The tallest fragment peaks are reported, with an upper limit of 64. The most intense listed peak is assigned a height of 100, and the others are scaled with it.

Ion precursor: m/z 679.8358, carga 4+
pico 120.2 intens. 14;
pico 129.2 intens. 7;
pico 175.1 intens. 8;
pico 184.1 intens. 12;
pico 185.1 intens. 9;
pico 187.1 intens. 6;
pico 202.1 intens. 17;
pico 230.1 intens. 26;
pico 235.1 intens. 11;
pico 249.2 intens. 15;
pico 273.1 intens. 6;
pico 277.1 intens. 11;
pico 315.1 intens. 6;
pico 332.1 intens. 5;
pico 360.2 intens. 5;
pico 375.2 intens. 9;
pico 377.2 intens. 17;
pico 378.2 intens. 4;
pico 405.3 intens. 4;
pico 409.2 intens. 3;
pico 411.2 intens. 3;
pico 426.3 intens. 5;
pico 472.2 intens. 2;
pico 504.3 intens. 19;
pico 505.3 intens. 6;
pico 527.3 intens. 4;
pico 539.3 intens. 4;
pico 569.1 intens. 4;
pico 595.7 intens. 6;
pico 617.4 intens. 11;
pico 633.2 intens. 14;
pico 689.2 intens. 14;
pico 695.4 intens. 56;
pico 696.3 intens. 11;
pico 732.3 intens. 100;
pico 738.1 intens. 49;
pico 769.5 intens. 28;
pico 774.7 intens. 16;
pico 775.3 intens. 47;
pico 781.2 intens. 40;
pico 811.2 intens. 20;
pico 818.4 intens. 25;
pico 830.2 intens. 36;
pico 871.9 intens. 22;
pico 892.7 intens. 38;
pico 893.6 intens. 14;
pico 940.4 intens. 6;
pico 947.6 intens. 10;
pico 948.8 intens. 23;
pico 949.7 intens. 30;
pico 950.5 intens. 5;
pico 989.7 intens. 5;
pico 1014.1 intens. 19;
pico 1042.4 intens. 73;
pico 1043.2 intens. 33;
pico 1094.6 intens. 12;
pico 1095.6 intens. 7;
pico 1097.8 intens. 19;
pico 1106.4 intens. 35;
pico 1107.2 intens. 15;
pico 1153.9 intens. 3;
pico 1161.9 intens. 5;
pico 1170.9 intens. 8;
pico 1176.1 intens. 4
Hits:
  NDFEQGELYLREKFENSIESLR [0.99]
Elemental formula: C119H182N32O41 | Precursor error: +0.0 ppm | Intensity explained: 53% | Backbone bonds with an ion: 14 of 21 | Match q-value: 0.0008 | Source protein: Serine beta-lactamase-like protein LACTB, mitochondrial (LACTB, P83111) | Protein positions: 285-306 | Taxon: Homo sapiens
Peak assignments:
1042.4: y17 2+
695.4: y17 3+
738.1: y18 3+
781.2: y19 3+
892.7: y14 2+
830.2: y20 3+
1106.4: y18 2+
230.1: b2
818.4: y7
948.8: y15 2+
811.2: y13 2+
504.3: y4
377.2: b3
202.1: a2
633.2: y15 3+
120.2: F immonium
1094.6: y9
617.4: y5
947.6: y8
375.2: y3
175.1: y1
1170.9: y19 2+
1095.6: y9 isotope
505.3: y4 isotope
595.7: y14 3+
360.2: b3-NH3
378.2: b3 isotope

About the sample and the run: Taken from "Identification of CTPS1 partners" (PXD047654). Sample origin: Homo sapiens. Sample details: strain: HEK293T; material: cells; extract: GFP-Trap immunoprecipitate, on-bead tryptic digest. Proteins were proteolysed with trypsin. Spectra were acquired by HCD fragmentation; the instrument was Orbitrap Fusion. Expect fragment mass errors of up to 0.5 m/z.